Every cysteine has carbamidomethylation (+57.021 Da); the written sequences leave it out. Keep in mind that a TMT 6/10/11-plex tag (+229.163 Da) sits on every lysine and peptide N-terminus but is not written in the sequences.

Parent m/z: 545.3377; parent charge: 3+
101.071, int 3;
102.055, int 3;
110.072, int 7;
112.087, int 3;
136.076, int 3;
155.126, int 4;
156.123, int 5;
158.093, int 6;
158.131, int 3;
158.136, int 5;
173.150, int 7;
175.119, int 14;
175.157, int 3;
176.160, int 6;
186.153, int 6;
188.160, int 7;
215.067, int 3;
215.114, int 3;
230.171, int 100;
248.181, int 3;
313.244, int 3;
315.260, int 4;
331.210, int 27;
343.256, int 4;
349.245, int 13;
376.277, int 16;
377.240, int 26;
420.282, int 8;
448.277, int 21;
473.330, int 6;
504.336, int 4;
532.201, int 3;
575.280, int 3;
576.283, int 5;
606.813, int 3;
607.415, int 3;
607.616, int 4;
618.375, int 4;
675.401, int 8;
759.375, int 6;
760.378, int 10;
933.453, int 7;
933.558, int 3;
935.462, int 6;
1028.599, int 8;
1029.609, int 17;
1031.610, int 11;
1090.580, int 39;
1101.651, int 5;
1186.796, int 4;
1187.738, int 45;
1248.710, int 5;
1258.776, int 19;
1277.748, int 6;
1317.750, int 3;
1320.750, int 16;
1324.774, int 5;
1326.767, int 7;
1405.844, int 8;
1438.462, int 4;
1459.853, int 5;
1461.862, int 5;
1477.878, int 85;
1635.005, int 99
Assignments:
101.071  Q immonium
230.171  tag ion
349.245  a1
376.277  y1
377.240  b1
420.282  a2
448.277  b2
504.336  y2
618.375  y3
675.401  y4
Assignment: FAPGKGNQK
Conf.: strong, 90%
Lower-ranked matches: none close
PTMs: only the fixed ones
Calculated mass: 1632.9920 Da
Mass error: -0.5 ppm
Source protein: WD repeat-containing protein 11 (WDR11, Q9BZH6)
Protein positions: 757-765
Protein's organism: Homo sapiens
Order taken from the database: P3-K5

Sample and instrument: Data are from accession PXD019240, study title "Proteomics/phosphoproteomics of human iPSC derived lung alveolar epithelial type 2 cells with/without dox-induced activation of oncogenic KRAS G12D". The sample was prepared from Homo sapiens. Sample conditions: strain: iPSC line with NKX2-1 GFP and SFTPC tdTomato reporters; material: iPSC-derived alveolar epithelial type 2 cells; genotype: doxycycline-inducible KRAS G12D in AAVS1; extract: whole proteome; tmt mix: doxycycline vs vehicle. The peptides come from proteins digested with trypsin. Instrument used: Q Exactive HF-X. Charge deconvolution was applied to those fragments whose charge was readable.